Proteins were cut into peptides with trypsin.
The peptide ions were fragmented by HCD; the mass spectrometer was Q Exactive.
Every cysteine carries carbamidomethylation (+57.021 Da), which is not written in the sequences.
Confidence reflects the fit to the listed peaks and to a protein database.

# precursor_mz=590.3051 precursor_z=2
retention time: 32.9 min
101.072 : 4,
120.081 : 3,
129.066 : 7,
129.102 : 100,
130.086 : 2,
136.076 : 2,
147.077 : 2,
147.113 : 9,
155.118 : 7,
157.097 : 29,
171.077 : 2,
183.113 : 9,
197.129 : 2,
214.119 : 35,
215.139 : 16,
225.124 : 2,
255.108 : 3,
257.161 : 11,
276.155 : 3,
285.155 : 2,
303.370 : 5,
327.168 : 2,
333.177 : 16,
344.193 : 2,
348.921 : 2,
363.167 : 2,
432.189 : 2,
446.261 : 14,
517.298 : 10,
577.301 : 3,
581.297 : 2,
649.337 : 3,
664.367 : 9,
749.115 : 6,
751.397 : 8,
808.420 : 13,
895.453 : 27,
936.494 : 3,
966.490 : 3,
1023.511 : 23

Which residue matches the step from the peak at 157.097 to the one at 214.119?
For a gap of 57.022, the match is glycine (G), with residue mass 57.021.

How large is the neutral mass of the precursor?
M = (m/z − 1.00728) × 2 = 1178.596 Da.

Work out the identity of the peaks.
a2	129.102
b3	214.119
b2	157.097
y9	895.453
y11	1023.511
y3	333.177
y4	446.261
y8	808.420
a4	257.161
y5	517.298
y1	147.113
y6	664.367
y7	751.397
int GA	129.066
int GA-CO	101.072
y10	966.490
y2	276.155
immonium F	120.081
int GSFA	363.167
p-H2O++	581.297
y1-NH3	130.086
b4	285.155

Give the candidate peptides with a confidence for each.
GVGASGSFALGEK [high, 99%]

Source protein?
H15 domain-containing protein (A0A1I8JA81), residues 541 to 553 (not unique: other genes encoding it, 3).

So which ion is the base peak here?
Peak at m/z 129.102, assigned a2: the first 2 residues (GV), charge 1+, minus CO.

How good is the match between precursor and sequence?
Referenced to the computed m/z of 590.3039, the error is +2.1 ppm.